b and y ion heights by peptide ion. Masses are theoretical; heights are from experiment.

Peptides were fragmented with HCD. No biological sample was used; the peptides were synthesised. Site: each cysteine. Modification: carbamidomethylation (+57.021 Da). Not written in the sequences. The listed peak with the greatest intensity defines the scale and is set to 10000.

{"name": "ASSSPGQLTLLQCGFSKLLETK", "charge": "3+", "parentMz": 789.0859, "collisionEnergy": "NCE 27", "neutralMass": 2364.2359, "peaks": [[147.113, 246, "y1"], [159.076, 1401, "b2"], [246.108, 205, "b3"], [248.160, 1103, "y2"], [333.140, 440, "b4"], [377.203, 369, "y3"], [490.287, 335, "y4"], [511.798, 127, "y9++"], [591.813, 281, "y10++"], [603.371, 218, "y5"], [655.842, 316, "y11++"], [712.384, 798, "y12++"], [731.466, 90, "y6"], [768.926, 417, "y13++"], [818.498, 302, "y7"], [819.450, 2031, "y14++"], [875.992, 1738, "y15++"], [940.021, 695, "y16++"], [965.567, 338, "y8"], [968.532, 2305, "y17++"], [1017.059, 10000, "y18++"], [1022.588, 452, "y9"], [1060.575, 1270, "y19++"], [1104.091, 1592, "y20++"], [1147.607, 335, "y21++"], [1182.619, 615, "y10"], [1183.632, 396, "b12"], [1310.677, 502, "y11"], [1423.761, 317, "y12"], [1536.845, 103, "y13"], [1637.893, 120, "y14"]]}

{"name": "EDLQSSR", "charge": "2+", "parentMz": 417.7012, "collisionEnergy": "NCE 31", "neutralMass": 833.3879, "peaks": [[175.119, 6680, "y1"], [245.077, 1503, "b2"], [262.151, 3293, "y2"], [349.183, 10000, "y3"], [477.242, 8604, "y4"], [590.326, 5396, "y5"], [705.353, 2512, "y6"]]}

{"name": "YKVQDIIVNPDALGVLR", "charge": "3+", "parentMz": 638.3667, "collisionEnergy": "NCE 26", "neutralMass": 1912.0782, "peaks": [[175.119, 1222, "y1"], [288.203, 620, "y2"], [292.166, 566, "b2"], [374.205, 1005, "b6++"], [420.751, 9316, "y8++"], [430.747, 1053, "b7++"], [444.293, 6138, "y4"], [477.772, 2080, "y9++"], [480.282, 406, "b8++"], [519.293, 602, "b4"], [557.377, 3184, "y5"], [628.414, 4111, "y6"], [634.320, 975, "b5"], [643.343, 436, "b11++"], [678.862, 423, "b12++"], [735.404, 362, "b13++"], [743.441, 1816, "y7"], [747.404, 3706, "b6"], [763.914, 718, "b14++"], [840.494, 10000, "y8"], [860.488, 5029, "b7"], [954.537, 2227, "y9"], [959.556, 3247, "b8"], [1053.605, 807, "y10"], [1073.599, 2289, "b9"], [1285.679, 367, "b11"]]}

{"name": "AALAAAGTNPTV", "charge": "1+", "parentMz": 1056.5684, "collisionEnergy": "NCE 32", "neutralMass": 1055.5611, "peaks": [[118.086, 39, "y1"], [143.081, 637, "b2"], [219.134, 1240, "y2"], [256.166, 4744, "b3"], [316.187, 10000, "y3"], [327.203, 6016, "b4"], [398.240, 6572, "b5"], [430.230, 1643, "y4"], [469.277, 2683, "b6"], [526.298, 914, "b7"], [531.277, 62, "y5"], [588.299, 160, "y6"], [627.346, 553, "b8"], [659.336, 435, "y7"], [730.373, 133, "y8"], [741.389, 179, "b9"], [801.410, 31, "y9"], [838.442, 54, "b10"]]}

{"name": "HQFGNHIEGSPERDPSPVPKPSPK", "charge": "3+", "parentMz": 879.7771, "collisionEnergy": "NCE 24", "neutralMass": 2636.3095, "peaks": [[244.166, 4587, "y2"], [266.125, 5088, "b2"], [413.193, 624, "b3"], [428.250, 2063, "y4"], [517.306, 414, "y10++"], [584.258, 871, "b5"], [652.870, 600, "y12++"], [653.398, 1493, "y6"], [745.350, 377, "b13++"], [765.917, 586, "y14++"], [802.864, 10000, "b14++"], [837.944, 1289, "y16++"], [894.906, 537, "b16++"], [902.465, 574, "y17++"], [959.007, 511, "y18++"], [963.443, 964, "b8"], [992.967, 2296, "b18++"], [1027.537, 492, "y19++"], [1033.604, 5986, "y10"], [1105.541, 2800, "b20++"], [1113.069, 1143, "y21++"], [1186.603, 8184, "y22++"], [1197.583, 616, "b22++"], [1250.633, 2041, "y23++"]]}

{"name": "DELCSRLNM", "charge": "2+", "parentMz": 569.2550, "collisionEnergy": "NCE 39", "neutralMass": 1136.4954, "peaks": [[150.058, 1381, "y1"], [245.077, 9395, "b2"], [264.101, 670, "y2"], [358.161, 663, "b3"], [377.185, 154, "y3"], [390.678, 96, "y6++"], [447.220, 43, "y7++"], [518.192, 52, "b4"], [533.286, 741, "y4"], [620.318, 5190, "y5"], [761.325, 965, "b6"], [780.349, 10000, "y6"], [874.409, 305, "b7"], [893.433, 4573, "y7"], [988.452, 337, "b8"]]}

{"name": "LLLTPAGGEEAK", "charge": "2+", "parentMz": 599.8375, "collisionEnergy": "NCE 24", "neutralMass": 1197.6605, "peaks": [[147.113, 499, "y1"], [218.150, 229, "y2"], [227.175, 6553, "b2"], [340.259, 2529, "b3"], [347.193, 139, "y3"], [379.688, 2583, "y8++"], [430.211, 1035, "y9++"], [441.307, 4041, "b4"], [476.235, 93, "y4"], [486.753, 700, "y10++"], [543.295, 327, "y11++"], [590.278, 3474, "y6"], [661.315, 347, "y7"], [758.368, 10000, "y8"], [859.416, 3301, "y9"], [972.500, 3792, "y10"], [1085.584, 207, "y11"]]}

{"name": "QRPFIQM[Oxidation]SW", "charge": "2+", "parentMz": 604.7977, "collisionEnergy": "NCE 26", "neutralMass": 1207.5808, "peaks": [[205.097, 6216, "y1"], [285.167, 8330, "b2"], [292.129, 10000, "y2"], [321.690, 157, "b5++"], [385.719, 2236, "b6++"], [439.165, 2778, "y3"], [459.237, 4348, "b7++"], [502.753, 2837, "b8++"], [529.288, 1697, "b4"], [567.223, 2336, "y4"], [642.372, 7910, "b5"], [680.307, 546, "y5"], [770.431, 7183, "b6"], [917.466, 5835, "b7"], [924.428, 5215, "y7"], [1004.498, 3914, "b8"]]}